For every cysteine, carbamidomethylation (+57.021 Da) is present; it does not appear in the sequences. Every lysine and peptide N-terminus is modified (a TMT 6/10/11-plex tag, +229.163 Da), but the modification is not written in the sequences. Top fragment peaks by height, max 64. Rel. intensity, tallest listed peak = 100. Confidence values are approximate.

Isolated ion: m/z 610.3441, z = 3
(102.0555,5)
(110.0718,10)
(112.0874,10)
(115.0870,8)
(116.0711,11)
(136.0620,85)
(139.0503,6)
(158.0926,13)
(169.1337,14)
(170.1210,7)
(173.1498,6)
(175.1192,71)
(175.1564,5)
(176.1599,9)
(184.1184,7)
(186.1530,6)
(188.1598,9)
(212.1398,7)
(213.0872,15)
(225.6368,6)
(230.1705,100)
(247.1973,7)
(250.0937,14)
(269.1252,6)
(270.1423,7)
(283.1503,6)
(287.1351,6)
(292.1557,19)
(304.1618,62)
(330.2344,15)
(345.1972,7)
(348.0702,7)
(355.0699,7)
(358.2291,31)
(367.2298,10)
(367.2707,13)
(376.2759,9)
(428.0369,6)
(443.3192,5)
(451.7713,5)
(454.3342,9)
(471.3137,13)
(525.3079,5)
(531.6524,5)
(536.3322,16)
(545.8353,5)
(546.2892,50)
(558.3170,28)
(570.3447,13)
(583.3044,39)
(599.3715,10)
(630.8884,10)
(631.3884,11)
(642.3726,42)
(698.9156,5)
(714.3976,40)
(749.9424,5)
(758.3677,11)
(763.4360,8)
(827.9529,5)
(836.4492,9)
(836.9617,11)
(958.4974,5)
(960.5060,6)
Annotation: 175.1192 (y1 +R), 304.1618 (y2 +E), 546.2892 (y4 +LE), 758.3677 (y6 +PD), 558.3170 (y7^2 +K), 358.2291 (b1 +Q), 471.3137 (b2 +L), 599.3715 (b3 +Q), 714.3976 (b4 +D), 536.3322 (b5^2 +K), 642.3726 (b7^2 +PD), 698.9156 (b8^2 +L), 763.4360 (b9^2 +E), 827.9529 (b10^2 +E), 158.0926 (y1-17), 287.1351 (y2-17), 330.2344 (a1), 443.3192 (a2), 213.0872 (int. PD), 570.3447 (int. DKP), 102.0555 (imm. E), 112.0874 (imm. R-17), 230.1705 (tag ion)
Top candidate: QLQDKPDLEER, 99%
Molecular formula: C73[13C]8H135N19[15N]2O26 | Calculated mass: 1828.0096 Da | Precursor error: +0.5 ppm | Explained intensity: 57% | Bonds covered: 9 of 10 | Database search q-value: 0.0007 | Source protein: Calcium-independent phospholipase A2-gamma (Pnpla8, Q8K1N1) | Observed mass: 1828.010 Da | Residues the ladder does not order: P6-D7

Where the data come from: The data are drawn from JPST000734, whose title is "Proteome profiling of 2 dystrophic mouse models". Source species: Mus musculus. The sample: strain: C57BL/6 background; material: tibialis anterior muscle; health: mixed: healthy and Duchenne muscular dystrophy models; multiplexed genotypes: wild type, mdx, mdx52 (3 mice each); fraction: IEF fraction 39. Protease used: trypsin. Precursors were fragmented using HCD; instrument: Q Exactive.